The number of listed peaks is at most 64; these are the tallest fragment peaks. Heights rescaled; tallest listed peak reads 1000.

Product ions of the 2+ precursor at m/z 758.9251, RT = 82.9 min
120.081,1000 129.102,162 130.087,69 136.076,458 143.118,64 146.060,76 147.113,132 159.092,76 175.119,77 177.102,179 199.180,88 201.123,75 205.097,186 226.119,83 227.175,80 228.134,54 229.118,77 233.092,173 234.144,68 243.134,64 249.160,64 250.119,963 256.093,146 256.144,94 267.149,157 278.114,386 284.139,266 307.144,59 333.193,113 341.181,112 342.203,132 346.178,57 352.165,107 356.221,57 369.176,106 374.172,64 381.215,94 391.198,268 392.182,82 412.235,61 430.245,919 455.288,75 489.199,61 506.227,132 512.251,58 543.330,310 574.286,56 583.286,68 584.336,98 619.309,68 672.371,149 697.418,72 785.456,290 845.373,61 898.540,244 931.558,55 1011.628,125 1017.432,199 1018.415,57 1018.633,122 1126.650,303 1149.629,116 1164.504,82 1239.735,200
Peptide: NYLDLLLELPWK
Match confidence: very strong, 99%
Molecular formula: C74H113N15O19
Cleavages seen: 10 of 11
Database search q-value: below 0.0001
Observed mass: 1515.836 Da
Residues whose order the peaks leave open: N1-Y2
Ions assigned: [(129.102, "y1-H2O+"), (130.087, "y1-NH3+"), (136.076, "imm Y"), (147.113, "y1+"), (159.092, "imm W"), (199.180, "internal-LL-CO"), (201.123, "internal-LD-CO"), (227.175, "internal-LL"), (229.118, "internal-LD"), (243.134, "internal-LE"), (250.119, "a2+"), (256.144, "internal-PW-CO"), (278.114, "b2+"), (284.139, "internal-PW"), (333.193, "y2+"), (342.203, "internal-LDL"), (356.221, "internal-LLE"), (374.172, "b3-NH3+"), (391.198, "b3+"), (392.182, "internal-YLD"), (412.235, "y3-H2O+"), (430.245, "y3+"), (455.288, "internal-LDLL"), (489.199, "b4-NH3+"), (506.227, "b4+"), (543.330, "y4+"), (619.309, "b5+"), (672.371, "y5+"), (785.456, "y6+"), (898.540, "y7+"), (1011.628, "y8+"), (1126.650, "y9+"), (1239.735, "y10+")]

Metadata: The sample under study is from Maribacter sp. MAR_2009_72. Enzyme used for proteolysis: trypsin. Acquisition details: instrument Q Exactive HF, fragmentation HCD.